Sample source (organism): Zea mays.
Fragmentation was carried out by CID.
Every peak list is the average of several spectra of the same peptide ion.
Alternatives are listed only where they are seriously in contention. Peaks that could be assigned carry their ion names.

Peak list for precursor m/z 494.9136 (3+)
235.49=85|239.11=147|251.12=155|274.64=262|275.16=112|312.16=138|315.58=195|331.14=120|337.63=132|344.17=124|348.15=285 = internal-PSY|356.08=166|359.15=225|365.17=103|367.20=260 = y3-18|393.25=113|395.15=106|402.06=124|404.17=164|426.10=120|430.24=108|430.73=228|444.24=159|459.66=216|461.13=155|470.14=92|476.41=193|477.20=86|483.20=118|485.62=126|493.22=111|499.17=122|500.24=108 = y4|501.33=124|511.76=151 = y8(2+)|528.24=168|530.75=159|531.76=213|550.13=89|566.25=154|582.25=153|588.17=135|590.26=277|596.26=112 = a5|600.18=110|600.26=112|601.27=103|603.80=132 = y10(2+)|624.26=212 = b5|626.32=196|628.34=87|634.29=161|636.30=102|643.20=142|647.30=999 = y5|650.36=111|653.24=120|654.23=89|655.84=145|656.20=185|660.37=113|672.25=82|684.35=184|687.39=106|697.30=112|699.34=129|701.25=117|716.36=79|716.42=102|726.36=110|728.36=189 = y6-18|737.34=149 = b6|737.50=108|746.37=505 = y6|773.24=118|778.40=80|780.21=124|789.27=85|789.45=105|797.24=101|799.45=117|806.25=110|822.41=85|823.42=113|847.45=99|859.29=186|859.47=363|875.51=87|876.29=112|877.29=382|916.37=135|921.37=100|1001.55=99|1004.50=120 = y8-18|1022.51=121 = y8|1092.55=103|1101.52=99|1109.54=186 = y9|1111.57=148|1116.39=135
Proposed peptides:
1. EFPSYIVFDHTK (confidence 99%)
Mods: none
Formula: C71H99N15O20
Monoisotopic mass: 1481.7191 Da
Share of listed intensity explained: 23%
Bonds covered: 7 of 11
Order not shown by the fragments: E1-F2, D9-K12